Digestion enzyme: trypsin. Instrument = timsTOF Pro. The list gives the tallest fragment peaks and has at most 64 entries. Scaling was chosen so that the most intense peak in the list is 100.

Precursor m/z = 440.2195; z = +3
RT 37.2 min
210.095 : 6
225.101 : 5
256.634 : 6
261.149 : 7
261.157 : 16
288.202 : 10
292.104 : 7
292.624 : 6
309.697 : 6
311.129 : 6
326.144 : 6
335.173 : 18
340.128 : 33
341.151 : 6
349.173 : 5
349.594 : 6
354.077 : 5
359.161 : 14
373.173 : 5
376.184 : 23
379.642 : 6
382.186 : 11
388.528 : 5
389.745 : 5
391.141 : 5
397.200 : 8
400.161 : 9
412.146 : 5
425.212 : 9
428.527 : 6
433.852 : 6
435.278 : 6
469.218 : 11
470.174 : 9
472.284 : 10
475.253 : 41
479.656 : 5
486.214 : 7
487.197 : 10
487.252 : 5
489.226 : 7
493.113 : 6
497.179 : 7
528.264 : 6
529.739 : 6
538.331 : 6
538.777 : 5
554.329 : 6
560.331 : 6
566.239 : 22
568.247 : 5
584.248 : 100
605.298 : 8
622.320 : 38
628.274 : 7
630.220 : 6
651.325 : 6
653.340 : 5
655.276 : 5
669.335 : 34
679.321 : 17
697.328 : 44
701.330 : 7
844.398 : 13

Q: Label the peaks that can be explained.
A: 261.157: y2 +NK, 376.184: y3 +D, 475.253: y4 +V, 622.320: y5 +F, 382.186: b3 +PFH, 469.218: b4 +S, 584.248: b5 +D, 292.624: b5²⁺, 697.328: b6 +L, 349.173: b6²⁺, 844.398: b7 +F, 359.161: y3-NH3, 605.298: y5-NH3, 566.239: b5-H2O, 679.321: b6-H2O, 669.335: a6, 340.128: HSD internal, 487.197: FHSD internal

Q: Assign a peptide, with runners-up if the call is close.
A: PFHSDLFVDNK (0.99)

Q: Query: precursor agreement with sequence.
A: Calc. m/z 440.2191, error +1.0 ppm.

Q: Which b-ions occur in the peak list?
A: b3, b4, b5, b6 and b7.

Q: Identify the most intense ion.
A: m/z 584.248 corresponds to b5, i.e. the first 5 residues (PFHSD), charge 1+.

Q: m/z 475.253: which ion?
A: The peak at m/z 475.253 belongs to y4, i.e. the last 4 residues (VDNK), charge 1+.